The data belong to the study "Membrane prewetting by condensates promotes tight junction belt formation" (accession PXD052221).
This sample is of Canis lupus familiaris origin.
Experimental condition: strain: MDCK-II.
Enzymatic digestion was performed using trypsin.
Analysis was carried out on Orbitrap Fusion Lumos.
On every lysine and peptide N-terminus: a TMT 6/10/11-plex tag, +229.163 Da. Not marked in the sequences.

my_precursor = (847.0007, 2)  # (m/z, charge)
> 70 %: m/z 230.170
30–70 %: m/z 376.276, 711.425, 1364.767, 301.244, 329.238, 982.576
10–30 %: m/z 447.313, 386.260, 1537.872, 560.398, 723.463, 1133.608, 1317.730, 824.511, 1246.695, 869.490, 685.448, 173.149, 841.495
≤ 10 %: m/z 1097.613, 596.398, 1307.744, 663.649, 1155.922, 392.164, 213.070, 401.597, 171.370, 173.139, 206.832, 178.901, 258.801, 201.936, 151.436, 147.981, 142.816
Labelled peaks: y1 +K at 376.276; y2 +A at 447.313; y3 +L at 560.398; y4 +Y at 723.463; y5 +T at 824.511; y7 +SA at 982.576; y8 +D at 1097.613; y10 +PL at 1307.744; y11 +G at 1364.767; b1 +V at 329.238; b2 +G at 386.260; b4 +PL at 596.398; b5 +D at 711.425; b7 +SA at 869.490; b9 +TY at 1133.608; b10 +L at 1246.695; b11 +A at 1317.730; a1 at 301.244; a7 at 841.495; whole tag at 230.170
Top hit: VGPLDSATYLAK, probability 99%
Mods: only the fixed ones
Calculated mass: 1691.9864 Da
Bonds covered: 9 of 11
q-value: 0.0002
Taxon: Canis lupus
Observed mass: 1691.987 Da
Order not fixed by the main ion series: P3-L4, S6-A7